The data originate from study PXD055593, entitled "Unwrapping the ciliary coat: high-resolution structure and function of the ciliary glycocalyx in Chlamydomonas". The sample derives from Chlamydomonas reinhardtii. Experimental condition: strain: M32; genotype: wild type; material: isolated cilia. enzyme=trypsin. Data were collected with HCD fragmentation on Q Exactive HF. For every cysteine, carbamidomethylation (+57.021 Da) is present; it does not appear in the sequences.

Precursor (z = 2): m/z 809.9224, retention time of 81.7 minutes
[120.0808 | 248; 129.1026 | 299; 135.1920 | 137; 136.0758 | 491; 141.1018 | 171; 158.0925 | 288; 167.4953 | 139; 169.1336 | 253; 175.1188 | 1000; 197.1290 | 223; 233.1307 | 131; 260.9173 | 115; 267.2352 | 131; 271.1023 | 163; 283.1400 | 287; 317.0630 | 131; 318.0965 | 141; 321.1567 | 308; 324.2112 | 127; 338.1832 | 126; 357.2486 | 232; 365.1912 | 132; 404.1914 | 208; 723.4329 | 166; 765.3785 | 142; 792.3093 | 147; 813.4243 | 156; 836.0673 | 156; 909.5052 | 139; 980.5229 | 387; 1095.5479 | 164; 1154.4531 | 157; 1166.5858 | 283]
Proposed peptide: VPANAADAADLNHLAR (0.90)
Modified residues: none
Chemical formula: C68H111N23O23
Calculated monoisotopic mass: 1617.8223 Da
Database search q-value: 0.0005
Source protein: Cilia- and flagella-associated protein 43 (CHLRE_08g374700v5, A0A2K3DHL8)
Location: 693-708
Protein's organism: Chlamydomonas reinhardtii
Order not shown by the fragments: V1-P2, A3-A5, A9-D10, L11-A15
Matched peaks:
158.0925,y1-NH3
169.1336,a2
175.1188,y1
197.1290,b2
283.1400,internal-PAN
365.1912,internal-LNH
723.4329,y6
909.5052,y8
980.5229,y9
1095.5479,y10
1166.5858,y11